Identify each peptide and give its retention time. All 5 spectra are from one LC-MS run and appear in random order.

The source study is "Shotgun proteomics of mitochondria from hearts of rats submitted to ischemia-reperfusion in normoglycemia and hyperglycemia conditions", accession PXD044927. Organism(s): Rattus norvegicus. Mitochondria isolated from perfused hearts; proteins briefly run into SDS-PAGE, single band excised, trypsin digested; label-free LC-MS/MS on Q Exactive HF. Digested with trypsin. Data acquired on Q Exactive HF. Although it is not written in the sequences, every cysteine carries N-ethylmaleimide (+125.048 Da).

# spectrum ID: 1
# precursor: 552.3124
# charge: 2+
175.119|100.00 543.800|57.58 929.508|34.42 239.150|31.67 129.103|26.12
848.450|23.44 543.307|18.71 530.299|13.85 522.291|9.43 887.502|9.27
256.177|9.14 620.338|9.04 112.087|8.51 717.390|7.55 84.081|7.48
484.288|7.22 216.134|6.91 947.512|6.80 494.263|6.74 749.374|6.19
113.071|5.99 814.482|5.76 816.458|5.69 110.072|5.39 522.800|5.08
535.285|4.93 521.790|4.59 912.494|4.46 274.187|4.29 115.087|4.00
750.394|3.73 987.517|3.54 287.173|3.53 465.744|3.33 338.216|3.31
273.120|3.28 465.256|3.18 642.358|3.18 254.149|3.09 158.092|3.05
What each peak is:
* 175.119 = y1 +R
* 620.338 = y5
* 749.374 = y6 +E
* 848.450 = y7 +V
* 256.177 = b2 +VR
* 484.288 = b4 +VE
* 814.482 = b7 +TTK
* 929.508 = b8 +D
* 465.256 = b8++
* 158.092 = y1-NH3
* 273.120 = y2-NH3
* 987.517 = y8-NH3
* 494.263 = y8-NH3++
* 239.150 = b2-NH3
* 338.216 = b3-NH3
* 543.307 = precursor-H2O++
* 543.800 = precursor-NH3++
* 84.081 = imm(K-NH3)
* 112.087 = imm(R-NH3)
Shortlist:
#1 VRVETTKDR [99%]
Elution time: 3.9 minutes

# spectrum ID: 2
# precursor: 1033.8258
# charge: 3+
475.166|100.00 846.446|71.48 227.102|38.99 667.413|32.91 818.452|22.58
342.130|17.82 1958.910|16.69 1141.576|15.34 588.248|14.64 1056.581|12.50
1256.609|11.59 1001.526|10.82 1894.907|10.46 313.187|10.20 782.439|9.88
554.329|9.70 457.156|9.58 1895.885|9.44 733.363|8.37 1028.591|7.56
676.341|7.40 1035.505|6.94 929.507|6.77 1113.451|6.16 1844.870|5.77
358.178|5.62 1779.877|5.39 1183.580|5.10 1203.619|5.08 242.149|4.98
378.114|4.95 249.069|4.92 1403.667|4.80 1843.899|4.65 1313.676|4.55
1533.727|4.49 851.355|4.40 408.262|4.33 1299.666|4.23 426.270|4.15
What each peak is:
* 249.069 = y2 +DD
* 378.114 = y3 +E
* 475.166 = y4 +P
* 588.248 = y5 +L
* 1141.576 = y10
* 1256.609 = y11 +D
* 1403.667 = y12 +F
* 676.341 = b5
* 733.363 = b6 +G
* 846.446 = b7 +L
* 1056.581 = b9 +PI
* 1203.619 = b10 +M(+15.99)
* 1533.727 = b13 +ESN
* 1958.910 = b16 +YFD
* 457.156 = y4-H2O
* 358.178 = b6-H2O++
* 1779.877 = b15-CH4SO
* 1183.580 = b20-H2O++
* 818.452 = a7
* 1028.591 = a9
* 227.102 = int PE
* 242.149 = int IQ
* 313.187 = int PSK
* 342.130 = int PED
* 426.270 = int PSKI
* 554.329 = int PSKIQ
* 667.413 = int PSKIQL
Shortlist:
#1 YRELNGLPIM(+15.99)ESNYFDPSKIQLPEDD [99%]
Elution time: 80.0 minutes

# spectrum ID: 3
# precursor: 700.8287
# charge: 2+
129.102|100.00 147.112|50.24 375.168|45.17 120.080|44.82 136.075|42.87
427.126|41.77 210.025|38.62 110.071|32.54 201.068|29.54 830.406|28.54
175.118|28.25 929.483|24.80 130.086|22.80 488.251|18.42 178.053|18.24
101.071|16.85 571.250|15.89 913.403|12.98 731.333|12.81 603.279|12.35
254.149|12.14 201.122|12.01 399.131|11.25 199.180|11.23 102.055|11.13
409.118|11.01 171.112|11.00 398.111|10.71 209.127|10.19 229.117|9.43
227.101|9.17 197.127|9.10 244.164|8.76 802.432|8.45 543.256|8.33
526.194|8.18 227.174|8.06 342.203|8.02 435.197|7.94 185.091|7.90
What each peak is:
* 147.112 = y1 +K
* 375.168 = y2 +C
* 488.251 = y3 +L
* 603.279 = y4 +D
* 731.333 = y5 +Q
* 830.406 = y6 +V
* 929.483 = y7 +V
* 571.250 = b4
* 913.403 = b7 +VQD
* 129.102 = y1-H2O
* 130.086 = y1-NH3
* 201.068 = a1
* 543.256 = a4
* 101.071 = imm(Q)
Shortlist:
#1 CDKVVQDLCK [99%]
Elution time: 64.4 minutes

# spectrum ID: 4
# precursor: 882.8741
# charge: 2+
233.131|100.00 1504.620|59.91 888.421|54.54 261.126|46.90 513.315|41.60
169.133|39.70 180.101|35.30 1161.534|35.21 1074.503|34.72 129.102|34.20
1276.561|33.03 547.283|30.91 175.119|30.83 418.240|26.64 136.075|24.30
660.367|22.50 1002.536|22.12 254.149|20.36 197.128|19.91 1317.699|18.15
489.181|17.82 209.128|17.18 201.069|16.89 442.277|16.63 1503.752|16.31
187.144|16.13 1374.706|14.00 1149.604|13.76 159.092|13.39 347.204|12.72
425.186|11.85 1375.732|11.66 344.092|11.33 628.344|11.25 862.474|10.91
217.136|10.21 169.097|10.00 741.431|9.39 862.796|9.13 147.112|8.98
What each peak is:
* 175.119 = y1 +R
* 347.204 = y3 +AT
* 418.240 = y4 +A
* 547.283 = y5 +E
* 660.367 = y6 +I
* 888.421 = y7 +C
* 1074.503 = y8 +W
* 1161.534 = y9 +S
* 1276.561 = y10 +D
* 1504.620 = y11 +C
* 261.126 = b2 +M(+15.99)L
* 489.181 = b3 +C
* 197.128 = b2-CH4SO
* 425.186 = b3-CH4SO
* 233.131 = a2
* 344.092 = int CD
* 159.092 = imm(W)
Shortlist:
#1 M(+15.99)LCDSWCIEAATR [99%]
Elution time: 79.4 minutes

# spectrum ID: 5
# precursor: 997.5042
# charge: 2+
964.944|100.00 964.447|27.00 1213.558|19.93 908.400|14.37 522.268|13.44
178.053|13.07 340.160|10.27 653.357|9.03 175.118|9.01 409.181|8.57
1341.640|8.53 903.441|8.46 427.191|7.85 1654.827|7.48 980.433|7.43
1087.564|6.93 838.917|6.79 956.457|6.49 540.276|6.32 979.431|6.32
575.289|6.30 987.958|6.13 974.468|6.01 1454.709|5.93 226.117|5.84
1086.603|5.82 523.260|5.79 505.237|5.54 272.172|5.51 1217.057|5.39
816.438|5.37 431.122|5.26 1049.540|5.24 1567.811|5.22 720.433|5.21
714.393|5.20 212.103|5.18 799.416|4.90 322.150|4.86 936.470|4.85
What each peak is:
* 908.400 = y8
* 979.431 = y9 +A
* 1213.558 = y11 +PH
* 1341.640 = y12 +K
* 1454.709 = y13 +L
* 1567.811 = y14 +I
* 1654.827 = y15 +S
* 212.103 = b2 +NP
* 340.160 = b3 +Q
* 427.191 = b4 +S
* 540.276 = b5 +I
* 653.357 = b6 +L
* 1086.603 = b10
* 838.917 = b15++
* 903.441 = b16++ +E
* 322.150 = b3-H2O
* 409.181 = b4-H2O
* 522.268 = b5-H2O
* 523.260 = b5-NH3
* 980.433 = y9 isotope
Shortlist:
#1 NPQSILKPHAPTYNDEGL [99%]
Elution time: 45.8 minutes